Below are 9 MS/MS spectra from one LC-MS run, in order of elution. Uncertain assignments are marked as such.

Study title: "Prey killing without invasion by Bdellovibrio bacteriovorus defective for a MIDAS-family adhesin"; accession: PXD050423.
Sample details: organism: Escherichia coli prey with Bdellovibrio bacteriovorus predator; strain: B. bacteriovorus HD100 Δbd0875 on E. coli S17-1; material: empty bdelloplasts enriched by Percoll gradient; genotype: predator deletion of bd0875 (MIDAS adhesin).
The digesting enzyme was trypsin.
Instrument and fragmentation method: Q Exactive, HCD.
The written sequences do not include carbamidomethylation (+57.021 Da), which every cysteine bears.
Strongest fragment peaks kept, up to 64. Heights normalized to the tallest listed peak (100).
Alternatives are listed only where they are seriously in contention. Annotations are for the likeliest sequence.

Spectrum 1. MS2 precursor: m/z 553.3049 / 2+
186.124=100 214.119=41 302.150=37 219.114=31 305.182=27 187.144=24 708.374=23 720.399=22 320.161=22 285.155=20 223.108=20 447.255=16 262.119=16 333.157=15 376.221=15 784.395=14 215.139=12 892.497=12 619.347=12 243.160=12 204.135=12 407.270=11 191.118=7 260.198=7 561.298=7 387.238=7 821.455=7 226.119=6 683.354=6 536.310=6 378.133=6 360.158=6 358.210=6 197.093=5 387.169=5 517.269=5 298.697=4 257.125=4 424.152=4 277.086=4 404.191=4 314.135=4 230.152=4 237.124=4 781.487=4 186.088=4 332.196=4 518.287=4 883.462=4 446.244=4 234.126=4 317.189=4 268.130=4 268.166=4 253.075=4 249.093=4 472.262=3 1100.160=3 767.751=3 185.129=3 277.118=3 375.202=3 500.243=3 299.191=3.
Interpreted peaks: y2+ +GK (204.135); y3+ +T (305.182); y4+ +A (376.221); y5+ +A (447.255); y6+ +N (561.298); y7+ +F (708.374); y8+ +I (821.455); y9+ +A (892.497); b2+ +NV (214.119); b3+ +A (285.155); y4-H2O+ (358.210); b2-NH3+ (197.093); b3-NH3+ (268.130); b8-NH3+ (784.395); a2+ (186.124); int AI (185.129); int NA (186.088); int FN-CO (234.126); int NAA (257.125); int FN (262.119); int AIF (332.196); int FNA (333.157); int IFN (375.202); int FNAA (404.191); int AIFN (446.244)
Best hit: NVAIFNAATGK
Match probability: 0.99
Explained intensity: 53%
Cleavages seen: 8 of 10
Measured neutral mass: 1104.595 Da
Termini: one end was not made by the enzyme

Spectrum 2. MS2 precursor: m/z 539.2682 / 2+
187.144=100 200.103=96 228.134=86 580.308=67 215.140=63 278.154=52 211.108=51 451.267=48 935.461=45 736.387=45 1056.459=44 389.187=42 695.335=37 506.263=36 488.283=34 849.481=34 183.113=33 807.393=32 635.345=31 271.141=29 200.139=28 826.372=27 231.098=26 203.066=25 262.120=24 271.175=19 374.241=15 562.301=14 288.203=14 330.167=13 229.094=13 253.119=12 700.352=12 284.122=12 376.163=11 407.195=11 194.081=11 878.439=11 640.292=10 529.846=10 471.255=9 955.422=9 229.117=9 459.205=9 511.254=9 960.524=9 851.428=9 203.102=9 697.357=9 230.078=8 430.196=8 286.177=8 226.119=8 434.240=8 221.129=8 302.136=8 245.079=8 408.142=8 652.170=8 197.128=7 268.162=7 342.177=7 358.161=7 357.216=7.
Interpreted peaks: y2+ +MK (278.154); y3+ +E (407.195); y4+ +V (506.263); y7+ +ATE (807.393); b2+ +[Carbamyl]-VG (200.103); b3+ +A (271.141); b4+ +A (342.177); y3-H2O+ (389.187); int ATE-H2O (284.122); int ATE (302.136); int TEV (330.167); int EVE (358.161)
Best hit: [Carbamyl]-VGAATEVEMK
Match probability: 0.85
Explained intensity: 23%
Cleavages seen: 6 of 9
Measured neutral mass: 1076.522 Da

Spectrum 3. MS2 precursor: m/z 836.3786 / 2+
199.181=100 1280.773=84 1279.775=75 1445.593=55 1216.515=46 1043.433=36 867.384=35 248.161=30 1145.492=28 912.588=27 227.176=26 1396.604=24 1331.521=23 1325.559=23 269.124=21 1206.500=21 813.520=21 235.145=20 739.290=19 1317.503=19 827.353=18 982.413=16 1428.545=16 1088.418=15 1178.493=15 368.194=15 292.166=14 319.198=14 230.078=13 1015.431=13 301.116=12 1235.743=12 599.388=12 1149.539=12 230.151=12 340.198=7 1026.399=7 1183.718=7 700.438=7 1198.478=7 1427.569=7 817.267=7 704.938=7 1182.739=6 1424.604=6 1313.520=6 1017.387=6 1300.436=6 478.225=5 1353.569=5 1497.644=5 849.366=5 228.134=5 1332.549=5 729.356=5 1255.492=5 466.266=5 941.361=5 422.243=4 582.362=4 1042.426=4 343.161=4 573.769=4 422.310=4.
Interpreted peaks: y2+ +TK (248.161); y3+ +A (319.198); y4+ +F (466.266); y7+ +SE[Cation:Na]Y (867.384); y8+ +D (982.413); y9+ +Y (1145.492); y10+ +A (1216.515); y11+ +D (1331.521); y12+ +N (1445.593); b2+ +LI (227.176); b9+ (1043.433); b10+ +Y (1206.500); b11+ +F (1353.569); b12+ +A (1424.604); y2-H2O+ (230.151); y7-H2O+ (849.366); y11-H2O+ (1313.520); y12-H2O+ (1427.569); y12-NH3+ (1428.545); b9-NH3+ (1026.399); a2+ (199.181); a9+ (1015.431); a10+ (1178.493); a12+ (1396.604); int IN (228.134); int ND (230.078); int NDA (301.116); int IND (343.161)
Best hit: LINDAYDSEYFATK + a sodium ion in place of a proton (+21.982 Da) (site open)
Match probability: 0.90
Measured neutral mass: 1670.743 Da

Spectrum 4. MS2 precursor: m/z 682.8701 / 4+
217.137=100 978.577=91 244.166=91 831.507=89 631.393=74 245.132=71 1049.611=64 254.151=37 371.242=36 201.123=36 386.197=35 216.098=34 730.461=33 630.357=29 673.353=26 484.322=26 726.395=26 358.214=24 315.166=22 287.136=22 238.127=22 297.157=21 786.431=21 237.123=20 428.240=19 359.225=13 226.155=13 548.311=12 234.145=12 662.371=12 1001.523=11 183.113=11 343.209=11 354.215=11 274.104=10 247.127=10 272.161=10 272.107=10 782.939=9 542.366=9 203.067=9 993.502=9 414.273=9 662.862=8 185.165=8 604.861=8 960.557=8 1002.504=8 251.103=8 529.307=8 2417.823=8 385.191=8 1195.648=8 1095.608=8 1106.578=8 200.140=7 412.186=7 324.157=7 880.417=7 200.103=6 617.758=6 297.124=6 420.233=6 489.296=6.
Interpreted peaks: y2+ +PK (244.166); y6+ (673.353); y7+ +L (786.431); y9+ +SQ (1001.523); b2+ +KA (200.140); b4+ +TL (414.273); b5+ +K (542.366); b11+ (1095.608); b11++ (548.311); b12++ +L (604.861); b13++ +D (662.371); b14++ +Q (726.395); b15++ +L (782.939); y2-H2O+ (226.155); b2-NH3+ (183.113)
Best hit: KATLKPEGQAALDQLYSQLSNLDPK
Match probability: 0.99
Explained intensity: 19%
Cleavages seen: 12 of 24
Measured neutral mass: 2727.451 Da
Termini: one end was not made by the enzyme

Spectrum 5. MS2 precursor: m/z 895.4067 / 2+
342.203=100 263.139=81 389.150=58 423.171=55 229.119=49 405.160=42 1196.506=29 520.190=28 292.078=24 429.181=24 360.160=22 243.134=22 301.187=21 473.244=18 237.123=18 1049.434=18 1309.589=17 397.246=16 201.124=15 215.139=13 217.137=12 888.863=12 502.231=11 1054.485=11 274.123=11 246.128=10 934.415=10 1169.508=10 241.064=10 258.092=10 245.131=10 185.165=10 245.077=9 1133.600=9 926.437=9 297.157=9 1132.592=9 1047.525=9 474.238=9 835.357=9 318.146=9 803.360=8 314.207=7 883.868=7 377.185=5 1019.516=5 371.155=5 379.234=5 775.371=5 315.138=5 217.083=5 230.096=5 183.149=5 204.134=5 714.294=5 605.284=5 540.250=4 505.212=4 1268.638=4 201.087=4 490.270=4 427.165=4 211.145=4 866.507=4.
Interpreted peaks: y7+ (926.437); y8+ +Q (1054.485); y10+ +TL (1268.638); b2+ +DE (245.077); a2+ (217.083)
Best hit: DEEFTLQEFLTTCR via the M+1 peak
Match probability: 0.35
Measured neutral mass: 1788.799 Da (M+1 peak)

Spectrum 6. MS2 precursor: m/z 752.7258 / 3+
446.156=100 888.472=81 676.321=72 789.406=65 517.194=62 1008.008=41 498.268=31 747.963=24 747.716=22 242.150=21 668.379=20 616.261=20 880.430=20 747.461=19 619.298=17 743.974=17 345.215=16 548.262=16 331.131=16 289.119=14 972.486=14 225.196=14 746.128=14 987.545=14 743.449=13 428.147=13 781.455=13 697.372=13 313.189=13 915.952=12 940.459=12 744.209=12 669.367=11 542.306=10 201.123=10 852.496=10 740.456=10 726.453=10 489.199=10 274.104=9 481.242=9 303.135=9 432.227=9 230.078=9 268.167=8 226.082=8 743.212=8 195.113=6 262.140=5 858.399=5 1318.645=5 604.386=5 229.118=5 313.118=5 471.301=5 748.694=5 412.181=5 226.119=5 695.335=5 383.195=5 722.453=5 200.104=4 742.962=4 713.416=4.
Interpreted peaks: y6+ (697.372); y9+ +GAD (940.459); y16++ (880.430); y17++ +A (915.952); y18++ +L (972.486); y19++ +A (1008.008); b2+ +IQ (242.150); b3+ +A (313.189)
Best hit: IQALAGWIAEQIGADVNHATR + a sodium ion in place of a proton (+21.982 Da) (site open)
Match probability: 0.40
Measured neutral mass: 2255.156 Da

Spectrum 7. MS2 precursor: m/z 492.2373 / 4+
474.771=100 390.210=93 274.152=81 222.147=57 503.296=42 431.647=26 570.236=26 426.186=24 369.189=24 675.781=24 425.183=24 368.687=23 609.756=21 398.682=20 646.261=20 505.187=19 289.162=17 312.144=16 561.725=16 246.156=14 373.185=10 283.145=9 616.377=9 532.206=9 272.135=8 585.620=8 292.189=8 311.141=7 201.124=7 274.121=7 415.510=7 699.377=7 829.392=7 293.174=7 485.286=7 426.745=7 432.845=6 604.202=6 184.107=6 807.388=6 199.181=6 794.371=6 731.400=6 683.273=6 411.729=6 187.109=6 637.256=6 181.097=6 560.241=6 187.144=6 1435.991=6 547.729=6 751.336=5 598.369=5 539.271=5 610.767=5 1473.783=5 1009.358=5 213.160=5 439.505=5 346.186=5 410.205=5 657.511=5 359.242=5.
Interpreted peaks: y2+ +NR (289.162); y3+ +T (390.210); y4+ +L (503.296); y5+ +L (616.377); y6+ +D (731.400); y14++ (829.392); b6+ (604.202); b9+ +EEF (1009.358); y2-NH3+ (272.135); y3-NH3+ (373.185); y4-H2O+ (485.286); y5-H2O+ (598.369); a2+ (184.107)
Best hit: NPPAGEEEFLLDLLTNR and a calcium ion in place of two protons (+37.947 Da), position not fixed by the fragments
Match probability: 0.90
Measured neutral mass: 1964.920 Da

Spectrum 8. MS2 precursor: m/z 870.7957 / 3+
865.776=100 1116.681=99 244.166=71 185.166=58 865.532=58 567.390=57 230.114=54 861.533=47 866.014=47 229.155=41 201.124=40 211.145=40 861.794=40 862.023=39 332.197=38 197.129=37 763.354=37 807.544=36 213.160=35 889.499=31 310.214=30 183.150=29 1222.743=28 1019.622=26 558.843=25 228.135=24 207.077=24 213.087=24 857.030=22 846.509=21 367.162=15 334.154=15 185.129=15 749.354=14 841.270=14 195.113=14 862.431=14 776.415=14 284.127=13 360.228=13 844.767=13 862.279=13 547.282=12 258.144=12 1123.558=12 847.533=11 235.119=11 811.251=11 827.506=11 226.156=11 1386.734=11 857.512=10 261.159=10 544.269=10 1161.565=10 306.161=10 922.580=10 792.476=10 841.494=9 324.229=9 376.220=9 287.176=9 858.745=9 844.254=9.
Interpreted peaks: y3+ +GQK (332.197); y5+ +SQ (547.282); y7+ +MA (749.354); y8+ +L (862.431); b2+ +VI (213.160); b3+ +F (360.228); y2-NH3+ (258.144); a2+ (185.166)
Best hit: VIFLVPHGWGVDIPAM[Oxidation]LMASQGQK
Match probability: 0.55
Alternatives: VIFLVPHGWAVDIPAMLMASQGQK via the M+2 peak [0.05]
The evidence is split between these peptides.
Measured neutral mass: 2609.365 Da

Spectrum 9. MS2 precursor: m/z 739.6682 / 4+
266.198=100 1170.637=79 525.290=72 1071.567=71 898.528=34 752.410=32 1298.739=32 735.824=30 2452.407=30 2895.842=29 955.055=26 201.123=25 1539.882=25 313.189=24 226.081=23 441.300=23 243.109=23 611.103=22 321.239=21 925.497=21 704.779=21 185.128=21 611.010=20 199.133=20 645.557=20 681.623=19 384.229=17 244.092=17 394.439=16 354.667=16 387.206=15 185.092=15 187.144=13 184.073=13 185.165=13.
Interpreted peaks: y5+ (525.290); y8+ +GGI (752.410); y11+ +FAT (1071.567); y12+ +V (1170.637); y13+ +K (1298.739); y16+ +AGI (1539.882); b3+ +NGA (243.109); b3-NH3+ (226.081); int ALAG (313.189)
Best hit: NGATTVASTMIIAALAGIKVFATGGIGGVHR via the M+1 peak
Match probability: 0.55
Measured neutral mass: 2954.644 Da (M+1 peak)